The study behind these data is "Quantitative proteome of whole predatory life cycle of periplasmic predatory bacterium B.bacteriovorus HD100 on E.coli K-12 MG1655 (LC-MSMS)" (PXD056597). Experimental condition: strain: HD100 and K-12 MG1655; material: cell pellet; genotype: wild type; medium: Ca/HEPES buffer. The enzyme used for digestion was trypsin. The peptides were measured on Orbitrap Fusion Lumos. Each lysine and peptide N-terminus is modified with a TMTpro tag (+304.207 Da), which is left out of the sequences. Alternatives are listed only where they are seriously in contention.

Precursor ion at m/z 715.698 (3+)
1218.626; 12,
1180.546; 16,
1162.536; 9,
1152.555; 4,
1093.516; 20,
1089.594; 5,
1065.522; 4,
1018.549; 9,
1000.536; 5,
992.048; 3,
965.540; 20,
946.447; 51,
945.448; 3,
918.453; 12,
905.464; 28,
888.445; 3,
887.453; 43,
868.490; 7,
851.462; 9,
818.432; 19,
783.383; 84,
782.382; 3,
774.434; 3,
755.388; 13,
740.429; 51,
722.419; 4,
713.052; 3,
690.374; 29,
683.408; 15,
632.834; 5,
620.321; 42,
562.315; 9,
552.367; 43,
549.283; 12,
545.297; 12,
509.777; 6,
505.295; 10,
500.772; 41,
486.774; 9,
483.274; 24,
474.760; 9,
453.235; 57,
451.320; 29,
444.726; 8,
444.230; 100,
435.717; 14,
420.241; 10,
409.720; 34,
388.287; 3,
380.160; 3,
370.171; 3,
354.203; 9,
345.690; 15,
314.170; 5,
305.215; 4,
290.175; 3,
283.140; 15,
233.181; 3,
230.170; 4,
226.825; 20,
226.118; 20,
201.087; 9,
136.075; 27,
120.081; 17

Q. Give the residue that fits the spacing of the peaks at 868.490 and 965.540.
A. Peak-to-peak difference 97.050; matches proline (P), residue mass 97.053.

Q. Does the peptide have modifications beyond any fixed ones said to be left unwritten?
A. No, nothing to report.

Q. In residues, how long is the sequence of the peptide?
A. A total of 13 residues.

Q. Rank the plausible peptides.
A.
#1 DEAYYFSPQGMTK	99%

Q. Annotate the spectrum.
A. F immonium 120.081 | Y immonium 136.075 | int. EA 201.087 | int. PQ 226.118 | int. PQG 283.140 | intact tag 305.215 | int. SPQG 370.171 | b1 420.241 | y1 451.320 | y6-NH3++ 474.760 | y6++ 483.274 | b2 549.283 | y2 552.367 | b3 620.321 | y3 683.408 | y4-H2O 722.419 | y4 740.429 | a4 755.388 | b4 783.383 | y5-NH3 851.462 | y5 868.490 | a5 918.453 | b5 946.447 | y6 965.540 | a6 1065.522 | b6 1093.516 | a7 1152.555 | b7-H2O 1162.536 | b7 1180.546

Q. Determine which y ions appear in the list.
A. y1, y2, y3, y4, y5 and y6.

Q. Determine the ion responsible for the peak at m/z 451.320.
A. m/z 451.320 is assigned as y1, that is, the last residue (K), charge 1+.